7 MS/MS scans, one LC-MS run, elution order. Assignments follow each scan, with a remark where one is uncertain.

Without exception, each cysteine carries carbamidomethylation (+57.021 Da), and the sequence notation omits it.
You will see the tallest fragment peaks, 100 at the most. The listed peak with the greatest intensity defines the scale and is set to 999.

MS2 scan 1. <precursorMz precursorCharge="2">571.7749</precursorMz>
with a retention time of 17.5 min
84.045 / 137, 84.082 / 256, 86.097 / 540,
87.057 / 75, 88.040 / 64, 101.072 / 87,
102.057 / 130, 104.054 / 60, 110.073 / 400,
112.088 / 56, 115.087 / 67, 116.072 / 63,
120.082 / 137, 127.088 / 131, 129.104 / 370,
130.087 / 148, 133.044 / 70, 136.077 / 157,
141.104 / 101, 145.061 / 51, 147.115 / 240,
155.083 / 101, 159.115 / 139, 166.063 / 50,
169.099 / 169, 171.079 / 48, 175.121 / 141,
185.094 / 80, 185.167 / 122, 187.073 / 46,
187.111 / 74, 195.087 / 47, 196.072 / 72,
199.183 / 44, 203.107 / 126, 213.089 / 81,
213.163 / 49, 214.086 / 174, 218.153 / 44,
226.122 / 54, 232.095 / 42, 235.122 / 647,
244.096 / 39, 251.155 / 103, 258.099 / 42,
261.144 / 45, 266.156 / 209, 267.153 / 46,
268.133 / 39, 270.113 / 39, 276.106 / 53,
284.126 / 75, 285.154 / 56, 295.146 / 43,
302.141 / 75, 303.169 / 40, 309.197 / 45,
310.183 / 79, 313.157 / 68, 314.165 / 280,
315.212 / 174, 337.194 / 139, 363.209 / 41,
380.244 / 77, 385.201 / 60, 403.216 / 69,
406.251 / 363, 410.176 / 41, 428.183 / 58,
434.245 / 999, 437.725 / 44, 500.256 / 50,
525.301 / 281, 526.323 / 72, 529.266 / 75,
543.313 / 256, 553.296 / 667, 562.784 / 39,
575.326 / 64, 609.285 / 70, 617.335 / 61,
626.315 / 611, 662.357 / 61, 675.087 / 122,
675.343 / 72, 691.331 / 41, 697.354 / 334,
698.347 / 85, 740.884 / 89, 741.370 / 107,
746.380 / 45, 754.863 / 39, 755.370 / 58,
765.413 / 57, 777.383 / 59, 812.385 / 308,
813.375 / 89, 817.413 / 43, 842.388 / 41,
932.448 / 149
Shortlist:
#1 GSSVDAPPRPC - highly likely
PTMs: only the fixed ones
Formula: C46H75N15O17S
Monoisotopic mass: 1141.5186 Da
Protein match: Extended synaptotagmin-1 (ESYT1, Q9BSJ8)
Species: Homo sapiens
Measured neutral mass: 1141.535 Da
Marked peaks:
626.315 → y5+
697.354 → y6+
812.385 → y7+
214.086 → b3-H2O+
529.266 → y4+
609.285 → y5-NH3+
133.044 → immonium C(cam)
313.157 → b4-H2O+
88.040 → immonium D
428.183 → b5-H2O+
112.088 → immonium R-NH3
276.106 → y2+
145.061 → b2+
232.095 → b3+

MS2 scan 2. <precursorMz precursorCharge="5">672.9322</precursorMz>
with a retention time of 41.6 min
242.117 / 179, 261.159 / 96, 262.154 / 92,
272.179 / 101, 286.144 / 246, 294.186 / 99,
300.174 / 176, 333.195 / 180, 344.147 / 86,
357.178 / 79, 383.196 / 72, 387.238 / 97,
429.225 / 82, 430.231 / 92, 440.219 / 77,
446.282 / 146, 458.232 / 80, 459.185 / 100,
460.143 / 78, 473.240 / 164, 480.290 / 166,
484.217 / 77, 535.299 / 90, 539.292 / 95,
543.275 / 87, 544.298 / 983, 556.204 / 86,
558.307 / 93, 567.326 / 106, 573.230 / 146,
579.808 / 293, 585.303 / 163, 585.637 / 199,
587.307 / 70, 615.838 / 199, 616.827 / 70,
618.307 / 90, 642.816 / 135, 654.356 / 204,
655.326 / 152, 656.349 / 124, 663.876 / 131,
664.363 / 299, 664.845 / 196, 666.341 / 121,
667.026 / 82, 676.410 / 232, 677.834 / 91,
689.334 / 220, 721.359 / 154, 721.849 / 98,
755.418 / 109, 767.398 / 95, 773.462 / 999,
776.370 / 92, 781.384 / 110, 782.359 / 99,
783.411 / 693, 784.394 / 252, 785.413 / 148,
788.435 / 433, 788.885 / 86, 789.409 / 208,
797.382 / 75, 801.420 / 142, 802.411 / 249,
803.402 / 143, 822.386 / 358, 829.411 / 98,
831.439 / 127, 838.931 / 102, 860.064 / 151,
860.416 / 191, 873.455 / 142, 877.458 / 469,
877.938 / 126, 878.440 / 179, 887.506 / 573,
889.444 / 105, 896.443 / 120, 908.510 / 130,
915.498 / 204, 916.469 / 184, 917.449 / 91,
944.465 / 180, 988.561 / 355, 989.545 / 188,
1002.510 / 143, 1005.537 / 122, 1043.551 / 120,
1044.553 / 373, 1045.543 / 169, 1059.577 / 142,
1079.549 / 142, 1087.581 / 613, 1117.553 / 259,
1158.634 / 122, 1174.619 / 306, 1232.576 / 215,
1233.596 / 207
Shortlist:
#1 VVRPDSELGERPPEDN(deam)QSFQYDHEAFLGK - about even
Measured neutral mass: 3359.625 Da
Marked peaks:
783.411 → b7+
822.386 → y21+++
664.363 → y6+
784.394 → y7-NH3+
654.356 → b6+
916.469 → y8+
721.359 → y12++
860.064 → y22+++
446.282 → y4-H2O+
1079.549 → y9+
801.420 → y7+
896.443 → b16++
755.418 → a7+
567.326 → b5+
838.931 → b15++
776.370 → y13-H2O++
677.834 → y11++
383.196 → b7-H2O++

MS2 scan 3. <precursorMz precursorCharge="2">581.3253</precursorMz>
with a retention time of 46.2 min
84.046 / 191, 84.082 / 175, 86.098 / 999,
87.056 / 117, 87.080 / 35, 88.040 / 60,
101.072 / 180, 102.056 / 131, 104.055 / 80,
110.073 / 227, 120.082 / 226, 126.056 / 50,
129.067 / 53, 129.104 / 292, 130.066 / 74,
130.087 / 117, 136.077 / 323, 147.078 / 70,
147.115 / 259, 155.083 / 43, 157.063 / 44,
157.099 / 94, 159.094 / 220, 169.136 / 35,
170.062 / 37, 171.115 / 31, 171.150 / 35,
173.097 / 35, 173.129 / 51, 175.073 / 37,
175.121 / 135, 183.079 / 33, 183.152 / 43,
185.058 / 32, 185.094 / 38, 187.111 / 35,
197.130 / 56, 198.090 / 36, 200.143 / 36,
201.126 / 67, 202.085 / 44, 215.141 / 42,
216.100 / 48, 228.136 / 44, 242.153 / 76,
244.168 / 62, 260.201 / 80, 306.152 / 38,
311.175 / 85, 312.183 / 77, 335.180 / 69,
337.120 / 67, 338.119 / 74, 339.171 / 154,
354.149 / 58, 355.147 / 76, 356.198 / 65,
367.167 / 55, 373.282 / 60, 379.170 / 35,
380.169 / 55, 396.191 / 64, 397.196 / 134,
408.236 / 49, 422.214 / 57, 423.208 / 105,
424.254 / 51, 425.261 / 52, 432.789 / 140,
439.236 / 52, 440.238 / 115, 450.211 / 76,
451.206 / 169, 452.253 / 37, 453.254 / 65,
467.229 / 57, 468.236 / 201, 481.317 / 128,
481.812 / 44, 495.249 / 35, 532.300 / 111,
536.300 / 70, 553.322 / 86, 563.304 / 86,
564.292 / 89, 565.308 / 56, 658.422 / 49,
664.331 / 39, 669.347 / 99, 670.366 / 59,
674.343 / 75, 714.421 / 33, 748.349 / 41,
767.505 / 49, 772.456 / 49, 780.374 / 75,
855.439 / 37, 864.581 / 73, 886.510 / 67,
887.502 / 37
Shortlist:
#1 SSTNNWVLIK - more likely than not
Measured neutral mass: 1160.636 Da
Marked peaks:
86.098 → immonium L/I
129.104 → y1-H2O+
147.115 → y1+
159.094 → immonium W
84.082 → immonium K-NH3
87.056 → immonium N
130.087 → y1-NH3+
260.201 → y2+
147.078 → a2+
886.510 → y7+
373.282 → y3+
658.422 → y5+
157.063 → b2-H2O+
175.073 → b2+

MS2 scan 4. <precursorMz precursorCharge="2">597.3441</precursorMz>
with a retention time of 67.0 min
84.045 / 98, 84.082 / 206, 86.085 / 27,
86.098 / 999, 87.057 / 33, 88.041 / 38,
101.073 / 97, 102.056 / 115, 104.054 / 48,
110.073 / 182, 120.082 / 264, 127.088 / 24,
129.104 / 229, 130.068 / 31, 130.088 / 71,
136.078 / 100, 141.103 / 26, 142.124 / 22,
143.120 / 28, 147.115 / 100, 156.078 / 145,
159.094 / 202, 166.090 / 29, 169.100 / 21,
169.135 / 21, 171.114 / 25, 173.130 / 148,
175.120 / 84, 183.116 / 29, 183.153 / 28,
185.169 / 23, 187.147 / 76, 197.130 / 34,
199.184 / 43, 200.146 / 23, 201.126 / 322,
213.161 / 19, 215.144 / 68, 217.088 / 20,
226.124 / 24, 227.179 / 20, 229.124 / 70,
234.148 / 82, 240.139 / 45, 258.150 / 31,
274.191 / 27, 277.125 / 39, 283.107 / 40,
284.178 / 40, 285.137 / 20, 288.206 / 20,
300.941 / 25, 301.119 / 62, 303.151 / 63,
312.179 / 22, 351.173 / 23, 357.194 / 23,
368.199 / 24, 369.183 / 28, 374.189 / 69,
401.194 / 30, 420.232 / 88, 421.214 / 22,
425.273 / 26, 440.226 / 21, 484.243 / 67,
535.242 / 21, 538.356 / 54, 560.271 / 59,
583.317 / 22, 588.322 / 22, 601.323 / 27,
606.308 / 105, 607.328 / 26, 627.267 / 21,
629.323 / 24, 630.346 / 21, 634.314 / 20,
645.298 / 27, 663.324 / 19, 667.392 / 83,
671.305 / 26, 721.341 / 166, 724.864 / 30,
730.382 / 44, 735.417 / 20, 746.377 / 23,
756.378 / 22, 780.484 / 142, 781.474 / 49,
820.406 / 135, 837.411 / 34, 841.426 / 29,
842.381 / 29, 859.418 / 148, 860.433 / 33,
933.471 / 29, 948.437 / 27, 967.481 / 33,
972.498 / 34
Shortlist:
#1 EGNILELLHR - more likely than not
Measured neutral mass: 1192.674 Da
Marked peaks:
86.098 → immonium L/I
110.073 → immonium H
780.484 → y6+
102.056 → a1+
84.045 → immonium E-H2O
175.120 → y1+
667.392 → y5+
301.119 → b3+
538.356 → y4+
283.107 → b3-H2O+
87.057 → immonium N
425.273 → y3+
312.179 → y2+
588.322 → prec-H2O++

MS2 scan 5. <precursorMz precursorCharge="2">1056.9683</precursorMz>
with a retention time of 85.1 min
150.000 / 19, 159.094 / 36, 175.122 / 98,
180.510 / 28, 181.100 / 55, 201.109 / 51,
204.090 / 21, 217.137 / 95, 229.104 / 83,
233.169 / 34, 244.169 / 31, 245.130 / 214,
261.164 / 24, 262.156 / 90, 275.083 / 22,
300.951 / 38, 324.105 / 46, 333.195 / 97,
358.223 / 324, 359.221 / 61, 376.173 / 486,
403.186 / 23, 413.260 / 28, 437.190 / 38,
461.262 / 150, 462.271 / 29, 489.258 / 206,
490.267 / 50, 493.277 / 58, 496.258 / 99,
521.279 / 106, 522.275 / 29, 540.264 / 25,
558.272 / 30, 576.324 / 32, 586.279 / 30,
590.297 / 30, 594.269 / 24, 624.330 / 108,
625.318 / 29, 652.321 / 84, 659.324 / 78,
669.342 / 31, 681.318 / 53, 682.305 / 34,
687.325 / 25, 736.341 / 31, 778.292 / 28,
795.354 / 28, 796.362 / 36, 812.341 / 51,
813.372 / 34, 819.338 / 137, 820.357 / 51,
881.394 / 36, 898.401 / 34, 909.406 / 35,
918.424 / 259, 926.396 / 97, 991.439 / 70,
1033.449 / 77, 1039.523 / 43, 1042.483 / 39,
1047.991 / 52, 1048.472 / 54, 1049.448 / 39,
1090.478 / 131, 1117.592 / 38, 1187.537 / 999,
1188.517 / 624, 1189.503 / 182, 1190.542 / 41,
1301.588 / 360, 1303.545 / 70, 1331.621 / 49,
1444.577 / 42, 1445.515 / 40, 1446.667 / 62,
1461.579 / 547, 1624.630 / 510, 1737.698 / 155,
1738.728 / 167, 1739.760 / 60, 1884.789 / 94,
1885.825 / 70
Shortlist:
#1 MPFLYCNPGDVCYYASR - almost certain
PTMs: only the fixed ones
Formula: C94H133N23O27S3
Monoisotopic mass: 2111.8903 Da
Protein match: Collagen alpha-2(IV) chain (COL4A2, P08572)
Species: Homo sapiens
Measured neutral mass: 2111.922 Da
Marked peaks:
1187.537 → y10+
1461.579 → y12+
1624.630 → y13+
376.173 → b3+
1301.588 → y11+
918.424 → y7+
245.130 → y2-NH3+
489.258 → b4+
461.262 → a4+
819.338 → y6+
1090.478 → y9+
624.330 → a5+
521.279 → PFLY internal
496.258 → y4+
175.122 → y1+
333.195 → y3+
926.396 → b7+
1884.789 → y15+
262.156 → y2+
652.321 → b5+
229.104 → b2+
659.324 → y5+
1033.449 → y8+
991.439 → y16++
1048.472 → prec-NH3++
681.318 → PFLYC internal
812.341 → b6+
201.109 → a2+
324.105 → YC internal
1444.577 → y12-NH3+
437.190 → LYC internal
898.401 → a7+
233.169 → FL-CO internal
795.354 → PFLYCN internal
594.269 → y10++
261.164 → FL internal
275.083 → CN internal

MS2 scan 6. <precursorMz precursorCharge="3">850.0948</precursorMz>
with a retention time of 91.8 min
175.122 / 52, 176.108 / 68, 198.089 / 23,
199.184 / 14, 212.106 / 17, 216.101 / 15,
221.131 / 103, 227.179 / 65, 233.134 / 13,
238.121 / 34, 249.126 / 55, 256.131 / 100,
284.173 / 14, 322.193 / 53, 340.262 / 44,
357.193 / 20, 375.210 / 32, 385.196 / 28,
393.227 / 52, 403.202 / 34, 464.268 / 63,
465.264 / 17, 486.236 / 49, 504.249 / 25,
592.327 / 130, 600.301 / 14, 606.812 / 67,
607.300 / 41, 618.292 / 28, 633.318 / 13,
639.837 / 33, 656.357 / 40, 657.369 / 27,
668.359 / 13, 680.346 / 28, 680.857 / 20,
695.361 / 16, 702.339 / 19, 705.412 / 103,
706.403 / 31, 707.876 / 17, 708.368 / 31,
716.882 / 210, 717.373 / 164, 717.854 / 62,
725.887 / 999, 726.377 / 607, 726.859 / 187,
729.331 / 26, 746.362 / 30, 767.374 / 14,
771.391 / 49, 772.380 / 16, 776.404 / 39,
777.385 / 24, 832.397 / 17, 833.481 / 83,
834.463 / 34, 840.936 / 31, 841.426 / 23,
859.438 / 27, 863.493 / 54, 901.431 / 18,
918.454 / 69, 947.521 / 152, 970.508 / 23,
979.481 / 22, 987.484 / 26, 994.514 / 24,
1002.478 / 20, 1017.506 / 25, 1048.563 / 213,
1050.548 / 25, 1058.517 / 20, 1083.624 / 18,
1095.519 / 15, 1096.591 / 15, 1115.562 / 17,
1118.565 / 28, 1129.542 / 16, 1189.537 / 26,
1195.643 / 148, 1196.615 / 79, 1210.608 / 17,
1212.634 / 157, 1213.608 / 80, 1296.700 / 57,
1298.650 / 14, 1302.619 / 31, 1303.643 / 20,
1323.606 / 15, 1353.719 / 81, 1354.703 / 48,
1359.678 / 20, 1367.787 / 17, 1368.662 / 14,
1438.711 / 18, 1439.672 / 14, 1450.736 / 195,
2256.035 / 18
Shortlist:
#1 GSAVCVYHLSDIQTVFN(deam)GPFAHK - highly likely
PTMs: deamidation on N17
Formula: C115H170N30O34S
Monoisotopic mass: 2547.2216 Da
Protein match: Semaphorin-3C (SEMA3C, Q99985)
Species: Homo sapiens
Measured neutral mass: 2547.263 Da
Marked peaks:
918.454 → y8+
771.391 → y7+
656.357 → y6+
1302.619 → b12+
1118.565 → y10+
680.346 → y12++
987.484 → b9+
1189.537 → b11+
1017.506 → y9+
198.089 → b3-H2O+
979.481 → y17-NH3++
901.431 → y8-NH3+
772.380 → y14-H2O++
216.101 → b3+
284.173 → y2+

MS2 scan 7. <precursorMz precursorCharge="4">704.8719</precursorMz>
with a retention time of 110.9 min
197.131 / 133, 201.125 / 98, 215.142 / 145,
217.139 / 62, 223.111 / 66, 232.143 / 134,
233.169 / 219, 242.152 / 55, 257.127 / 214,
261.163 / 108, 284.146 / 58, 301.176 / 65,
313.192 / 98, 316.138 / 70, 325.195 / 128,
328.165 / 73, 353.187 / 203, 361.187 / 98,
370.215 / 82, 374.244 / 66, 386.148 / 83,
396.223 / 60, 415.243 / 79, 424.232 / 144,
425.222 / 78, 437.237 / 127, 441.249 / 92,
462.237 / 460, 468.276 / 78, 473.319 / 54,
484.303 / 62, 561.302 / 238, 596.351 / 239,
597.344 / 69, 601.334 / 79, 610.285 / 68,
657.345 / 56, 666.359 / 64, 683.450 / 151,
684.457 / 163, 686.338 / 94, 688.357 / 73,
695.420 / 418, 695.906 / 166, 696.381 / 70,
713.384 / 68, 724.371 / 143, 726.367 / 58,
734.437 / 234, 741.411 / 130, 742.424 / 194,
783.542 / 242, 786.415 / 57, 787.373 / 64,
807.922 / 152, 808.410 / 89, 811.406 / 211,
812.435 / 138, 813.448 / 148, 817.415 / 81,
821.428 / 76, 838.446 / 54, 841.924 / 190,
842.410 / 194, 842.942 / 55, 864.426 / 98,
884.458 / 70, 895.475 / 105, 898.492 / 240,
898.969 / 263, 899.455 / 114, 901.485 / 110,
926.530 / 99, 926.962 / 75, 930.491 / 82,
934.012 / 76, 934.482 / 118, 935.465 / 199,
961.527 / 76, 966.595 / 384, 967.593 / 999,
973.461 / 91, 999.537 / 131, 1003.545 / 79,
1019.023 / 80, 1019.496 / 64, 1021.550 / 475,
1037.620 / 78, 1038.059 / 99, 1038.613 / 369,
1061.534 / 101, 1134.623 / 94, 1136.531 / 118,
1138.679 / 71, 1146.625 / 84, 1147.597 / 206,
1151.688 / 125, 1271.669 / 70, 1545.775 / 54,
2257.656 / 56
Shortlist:
#1 KPEIQPSDTSYLWHIPLSYVTEGR - almost certain
PTMs: none
Formula: C129H194N32O39
Monoisotopic mass: 2815.4181 Da
Protein match: Leucyl-cystinyl aminopeptidase (LNPEP, Q9UIQ6)
Species: Homo sapiens
Measured neutral mass: 2815.458 Da
Marked peaks:
1021.550 → y9+
462.237 → y4+
596.351 → b5+
561.302 → y5+
811.406 → y7+
841.924 → b14++
724.371 → y6+
232.143 → y2+
437.237 → LWH internal
895.475 → b8+
1038.059 → b18-H2O++
361.187 → y3+
1134.623 → y10+
1019.023 → y17++
1003.545 → b17++
821.428 → y21+++
223.111 → y4-NH3++
1545.775 → b13+

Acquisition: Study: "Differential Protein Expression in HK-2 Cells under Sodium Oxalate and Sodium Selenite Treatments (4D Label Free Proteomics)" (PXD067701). Organism(s): Homo sapiens. Recorded for this sample: strain: HK-2; material: cells. The protease here was trypsin. The instrument was Q Exactive, and the fragmentation method was HCD.